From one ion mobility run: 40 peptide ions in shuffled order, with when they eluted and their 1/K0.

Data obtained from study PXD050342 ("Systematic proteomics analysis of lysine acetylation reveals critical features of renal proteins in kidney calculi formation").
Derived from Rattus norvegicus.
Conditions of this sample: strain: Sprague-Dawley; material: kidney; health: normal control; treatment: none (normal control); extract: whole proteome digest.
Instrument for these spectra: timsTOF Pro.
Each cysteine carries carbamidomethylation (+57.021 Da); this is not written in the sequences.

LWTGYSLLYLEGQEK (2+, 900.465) RT 78.4 min; 1/K0 = 1.234
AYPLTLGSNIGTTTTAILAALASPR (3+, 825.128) RT 85.4 min; 1/K0 = 1.089
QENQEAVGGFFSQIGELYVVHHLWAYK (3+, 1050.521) RT 80.1 min; 1/K0 = 1.199
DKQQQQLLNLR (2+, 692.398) RT 31.0 min; 1/K0 = 1.028
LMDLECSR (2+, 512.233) RT 26.7 min; 1/K0 = 0.863
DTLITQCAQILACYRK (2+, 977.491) RT 59.7 min; 1/K0 = 1.222
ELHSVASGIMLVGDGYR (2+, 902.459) RT 56.8 min; 1/K0 = 1.151
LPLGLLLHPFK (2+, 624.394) RT 78.1 min; 1/K0 = 0.994
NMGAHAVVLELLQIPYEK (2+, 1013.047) RT 79.5 min; 1/K0 = 1.245
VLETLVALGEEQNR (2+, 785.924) RT 60.3 min; 1/K0 = 1.092
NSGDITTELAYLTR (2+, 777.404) RT 69.9 min; 1/K0 = 1.049
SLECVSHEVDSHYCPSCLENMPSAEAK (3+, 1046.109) RT 45.1 min; 1/K0 = 1.118
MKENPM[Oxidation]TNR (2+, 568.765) RT 6.4 min; 1/K0 = 0.909
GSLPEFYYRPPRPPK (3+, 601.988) RT 42.1 min; 1/K0 = 0.850
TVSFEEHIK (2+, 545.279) RT 21.0 min; 1/K0 = 0.888
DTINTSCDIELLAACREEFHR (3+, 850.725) RT 59.1 min; 1/K0 = 1.033
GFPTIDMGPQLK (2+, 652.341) RT 62.2 min; 1/K0 = 0.985
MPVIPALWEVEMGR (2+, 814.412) RT 80.6 min; 1/K0 = 1.081
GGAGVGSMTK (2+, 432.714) RT 9.0 min; 1/K0 = 0.790
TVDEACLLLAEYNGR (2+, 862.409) RT 65.1 min; 1/K0 = 1.100
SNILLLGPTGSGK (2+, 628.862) RT 51.9 min; 1/K0 = 0.973
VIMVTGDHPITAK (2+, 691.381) RT 28.2 min; 1/K0 = 1.037
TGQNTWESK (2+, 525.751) RT 9.4 min; 1/K0 = 0.873
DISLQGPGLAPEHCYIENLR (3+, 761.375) RT 63.6 min; 1/K0 = 0.956
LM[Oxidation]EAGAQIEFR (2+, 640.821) RT 30.6 min; 1/K0 = 0.950
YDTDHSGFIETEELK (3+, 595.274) RT 38.5 min; 1/K0 = 0.874
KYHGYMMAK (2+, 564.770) RT 8.7 min; 1/K0 = 0.937
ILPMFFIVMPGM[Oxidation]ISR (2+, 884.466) RT 85.1 min; 1/K0 = 1.103
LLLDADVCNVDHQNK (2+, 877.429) RT 40.2 min; 1/K0 = 1.174
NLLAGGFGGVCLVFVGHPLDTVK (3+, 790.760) RT 79.9 min; 1/K0 = 1.098
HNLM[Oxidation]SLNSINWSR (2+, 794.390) RT 40.5 min; 1/K0 = 1.056
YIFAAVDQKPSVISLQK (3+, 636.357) RT 58.9 min; 1/K0 = 0.942
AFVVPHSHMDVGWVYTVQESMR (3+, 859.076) RT 70.1 min; 1/K0 = 1.040
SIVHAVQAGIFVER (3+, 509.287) RT 49.9 min; 1/K0 = 0.834
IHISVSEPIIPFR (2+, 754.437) RT 67.4 min; 1/K0 = 1.059
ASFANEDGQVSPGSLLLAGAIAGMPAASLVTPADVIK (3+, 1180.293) RT 85.4 min; 1/K0 = 1.189
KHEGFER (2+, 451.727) RT 6.4 min; 1/K0 = 0.815
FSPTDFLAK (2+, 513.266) RT 61.5 min; 1/K0 = 0.852
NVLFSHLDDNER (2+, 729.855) RT 36.5 min; 1/K0 = 1.038
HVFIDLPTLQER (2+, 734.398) RT 61.1 min; 1/K0 = 1.037